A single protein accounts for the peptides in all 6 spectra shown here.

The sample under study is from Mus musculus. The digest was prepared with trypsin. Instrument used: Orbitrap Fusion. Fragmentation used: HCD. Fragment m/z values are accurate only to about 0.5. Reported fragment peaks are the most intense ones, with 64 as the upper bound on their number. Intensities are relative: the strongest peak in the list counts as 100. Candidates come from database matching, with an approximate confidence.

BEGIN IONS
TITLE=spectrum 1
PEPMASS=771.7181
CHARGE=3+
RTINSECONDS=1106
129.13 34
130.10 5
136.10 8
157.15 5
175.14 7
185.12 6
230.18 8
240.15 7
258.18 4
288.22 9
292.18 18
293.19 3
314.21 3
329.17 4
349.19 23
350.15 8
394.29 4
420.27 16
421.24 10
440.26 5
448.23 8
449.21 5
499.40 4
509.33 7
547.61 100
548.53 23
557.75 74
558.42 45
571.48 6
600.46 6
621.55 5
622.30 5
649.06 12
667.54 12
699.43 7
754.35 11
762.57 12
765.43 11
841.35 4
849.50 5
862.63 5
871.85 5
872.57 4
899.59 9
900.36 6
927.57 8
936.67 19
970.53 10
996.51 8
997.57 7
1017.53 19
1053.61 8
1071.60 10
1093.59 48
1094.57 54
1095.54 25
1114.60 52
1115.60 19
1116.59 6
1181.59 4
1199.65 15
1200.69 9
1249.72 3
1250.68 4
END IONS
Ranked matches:
* LAEKEQAEATKPPAEACEELR (99%)
Explained peaks: 175.14: y1; 288.22: y2; 849.50: y7; 1017.53: y9; 1114.60: y10; 557.75: y10^2; 871.85: y16^2; 936.67: y17^2; 667.54: y18^3; 185.12: b2; 314.21: b3; 571.48: b5; 699.43: b6; 899.59: b8; 970.53: b9; 1071.60: b10; 1199.65: b11; 600.46: b11^2; 649.06: b12^2; 927.57: y17-18^2; 1053.61: b10-18; 1181.59: b11-18; 1115.60: y10 M+1; 1200.69: b11 M+1

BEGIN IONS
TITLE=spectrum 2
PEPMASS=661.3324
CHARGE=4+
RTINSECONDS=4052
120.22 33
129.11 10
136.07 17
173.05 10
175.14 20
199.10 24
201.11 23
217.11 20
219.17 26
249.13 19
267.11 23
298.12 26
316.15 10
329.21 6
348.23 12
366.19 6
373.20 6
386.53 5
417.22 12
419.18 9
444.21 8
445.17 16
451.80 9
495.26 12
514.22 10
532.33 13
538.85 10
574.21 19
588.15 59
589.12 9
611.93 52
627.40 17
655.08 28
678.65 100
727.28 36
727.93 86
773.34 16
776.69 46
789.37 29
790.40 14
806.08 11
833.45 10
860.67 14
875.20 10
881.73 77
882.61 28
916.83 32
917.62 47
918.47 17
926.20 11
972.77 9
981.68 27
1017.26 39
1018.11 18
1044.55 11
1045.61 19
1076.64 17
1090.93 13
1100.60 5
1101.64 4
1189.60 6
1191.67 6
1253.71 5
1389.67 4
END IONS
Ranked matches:
* ESVFFAEAPFKAEISSIQENKDR (99%)
Explained peaks: 175.14: y1; 532.33: y4; 789.37: y6; 451.80: y7^2; 495.26: y8^2; 1076.64: y9; 538.85: y9^2; 1189.60: y10; 1389.67: y12; 881.73: y15^2; 588.15: y15^3; 916.83: y16^2; 611.93: y16^3; 981.68: y17^2; 1017.26: y18^2; 678.65: y18^3; 1090.93: y19^2; 776.69: y20^3; 217.11: b2; 316.15: b3; 1253.71: b11; 627.40: b11^2; 727.28: b13^2; 514.22: y4-18; 199.10: b2-18; 298.12: b3-18; 445.17: b4-18; 120.22: immonium F; 790.40: y6 M+1

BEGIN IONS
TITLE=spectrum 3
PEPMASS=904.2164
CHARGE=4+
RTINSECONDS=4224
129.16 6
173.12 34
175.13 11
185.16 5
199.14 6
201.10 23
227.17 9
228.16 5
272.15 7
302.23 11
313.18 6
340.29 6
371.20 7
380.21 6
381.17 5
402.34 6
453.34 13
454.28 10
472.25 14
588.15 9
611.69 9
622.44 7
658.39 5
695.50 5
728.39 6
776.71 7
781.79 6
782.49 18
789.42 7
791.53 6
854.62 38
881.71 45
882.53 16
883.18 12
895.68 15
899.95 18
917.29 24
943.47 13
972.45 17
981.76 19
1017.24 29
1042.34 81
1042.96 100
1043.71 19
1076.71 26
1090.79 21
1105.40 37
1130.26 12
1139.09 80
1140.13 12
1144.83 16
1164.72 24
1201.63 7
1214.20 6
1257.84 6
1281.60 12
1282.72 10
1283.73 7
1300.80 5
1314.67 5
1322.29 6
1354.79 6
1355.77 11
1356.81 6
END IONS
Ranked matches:
* SITSTPLSGKESVFFAEAPFKAEISSIQENKDR (99%)
Explained peaks: 175.13: y1; 789.42: y6; 1076.71: y9; 695.50: y12^2; 917.29: y16^2; 611.69: y16^3; 981.76: y17^2; 1017.24: y18^2; 1090.79: y19^2; 776.71: y20^3; 943.47: y25^3; 1042.34: y28^3; 201.10: b2; 302.23: b3; 791.53: b15^2; 272.15: y2-18; 371.20: b4-18; 472.25: b5-18; 173.12: a2; 881.71: y23^3 or y15^2; 899.95: precursor-18^4

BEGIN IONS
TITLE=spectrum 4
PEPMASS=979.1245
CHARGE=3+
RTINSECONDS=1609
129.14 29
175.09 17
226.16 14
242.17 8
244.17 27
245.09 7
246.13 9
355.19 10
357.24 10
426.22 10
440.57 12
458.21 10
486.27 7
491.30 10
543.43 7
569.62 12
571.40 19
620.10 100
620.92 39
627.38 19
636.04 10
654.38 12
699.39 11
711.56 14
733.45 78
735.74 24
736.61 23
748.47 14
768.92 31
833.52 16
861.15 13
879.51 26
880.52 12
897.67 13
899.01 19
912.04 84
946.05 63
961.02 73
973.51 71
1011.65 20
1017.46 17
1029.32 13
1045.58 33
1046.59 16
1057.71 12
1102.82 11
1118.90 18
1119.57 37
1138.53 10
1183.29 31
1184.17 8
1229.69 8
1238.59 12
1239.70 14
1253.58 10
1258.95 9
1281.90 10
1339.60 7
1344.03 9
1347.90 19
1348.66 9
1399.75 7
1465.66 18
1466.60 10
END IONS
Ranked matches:
* LKDTLKSQMPQEAPDDSGDMKEAMNR (99%)
Explained peaks: 175.09: y1; 491.30: y4; 246.13: y4^2; 748.47: y6; 879.51: y7; 1138.53: y10; 1253.58: y11; 1465.66: y13; 733.45: y13^2; 768.92: y14^2; 897.67: y16^2; 946.05: y17^2; 1011.65: y18^2; 1118.90: y20^2; 1183.29: y21^2; 1239.70: y22^2; 1347.90: y24^2; 242.17: b2; 357.24: b3; 458.21: b4; 571.40: b5; 699.39: b6; 1045.58: b9; 636.04: b11^2; 1399.75: b12; 1029.32: b19^2; 1258.95: b23^2; 543.43: a5; 973.51: precursor-18^3; 880.52: y7 M+1; 1046.59: b9 M+1; 1466.60: y13 M+1

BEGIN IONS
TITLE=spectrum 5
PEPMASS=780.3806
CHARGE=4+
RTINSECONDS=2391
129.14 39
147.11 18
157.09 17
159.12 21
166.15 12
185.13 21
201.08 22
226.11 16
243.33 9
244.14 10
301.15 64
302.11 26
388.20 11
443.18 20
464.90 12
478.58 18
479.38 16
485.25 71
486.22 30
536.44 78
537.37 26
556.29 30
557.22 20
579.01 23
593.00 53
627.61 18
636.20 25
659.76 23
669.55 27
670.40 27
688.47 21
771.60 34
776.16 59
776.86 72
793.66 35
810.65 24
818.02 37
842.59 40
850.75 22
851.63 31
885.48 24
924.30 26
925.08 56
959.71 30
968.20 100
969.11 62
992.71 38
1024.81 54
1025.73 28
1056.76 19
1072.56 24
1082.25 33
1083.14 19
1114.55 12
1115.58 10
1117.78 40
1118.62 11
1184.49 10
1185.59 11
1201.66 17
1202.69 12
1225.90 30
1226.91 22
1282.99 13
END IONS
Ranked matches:
* SPKDKEAEADLSFQSFHSTQTDLAPSPGK (99%)
Explained peaks: 147.11: y1; 301.15: y3; 388.20: y4; 485.25: y5; 243.33: y5^2; 885.48: y9; 1114.55: y11; 1201.66: y12; 924.30: y17^2; 968.20: y18^2; 1024.81: y19^2; 1082.25: y20^2; 185.13: b2; 536.44: b10^2; 1184.49: b11; 593.00: b11^2; 636.20: b12^2; 959.71: b17^2; 1225.90: b22^2; 129.14: y1-18; 157.09: a2 or b3^2; 443.18: b8^2 or y9^2; 556.29: y6 or b5; 1117.78: y21^2 or b20^2; 776.16: precursor-18^4; 486.22: y5 M+1; 1115.58: y11 M+1; 1202.69: y12 M+1

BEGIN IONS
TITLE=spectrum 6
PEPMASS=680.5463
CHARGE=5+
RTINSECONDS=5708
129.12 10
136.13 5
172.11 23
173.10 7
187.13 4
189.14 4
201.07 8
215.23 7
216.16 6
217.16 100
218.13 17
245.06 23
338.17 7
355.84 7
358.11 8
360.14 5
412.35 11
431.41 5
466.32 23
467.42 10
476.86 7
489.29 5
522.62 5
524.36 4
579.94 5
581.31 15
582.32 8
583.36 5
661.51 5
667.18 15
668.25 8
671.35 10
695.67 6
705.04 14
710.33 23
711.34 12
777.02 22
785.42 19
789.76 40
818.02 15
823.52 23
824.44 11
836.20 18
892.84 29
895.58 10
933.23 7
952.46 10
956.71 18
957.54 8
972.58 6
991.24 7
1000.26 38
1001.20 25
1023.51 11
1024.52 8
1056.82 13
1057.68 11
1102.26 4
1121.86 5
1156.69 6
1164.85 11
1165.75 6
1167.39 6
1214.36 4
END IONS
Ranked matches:
* MIDELNKQVSELSQLYREAQAELEDYRK (99%)
Explained peaks: 466.32: y3; 581.31: y4; 710.33: y5; 355.84: y5^2; 823.52: y6; 412.35: y6^2; 952.46: y7; 476.86: y7^2; 1023.51: y8; 836.20: y13^2; 892.84: y14^2; 956.71: y15^2; 1000.26: y16^2; 667.18: y16^3; 1056.82: y17^2; 705.04: y17^3; 1164.85: y19^2; 777.02: y19^3; 1214.36: y20^2; 245.06: b2; 360.14: b3; 489.29: b4; 972.58: b8; 579.94: b10^2; 129.12: y1-18; 217.16: a2; 136.13: immonium Y; 711.34: y5 M+1; 824.44: y6 M+1

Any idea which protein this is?
Ankycorbin (Rai14, Q9EP71).

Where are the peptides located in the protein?
SITSTPLSGKESVFFAEAPFKAEISSIQENKDR (293-325), ESVFFAEAPFKAEISSIQENKDR (303-325), SPKDKEAEADLSFQSFHSTQTDLAPSPGK (374-402), LAEKEQAEATKPPAEACEELR (560-580), LKDTLKSQMPQEAPDDSGDMKEAMNR (611-636), MIDELNKQVSELSQLYREAQAELEDYRK (637-664).

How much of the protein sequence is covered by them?
137 of 979 amino acid residues (14%).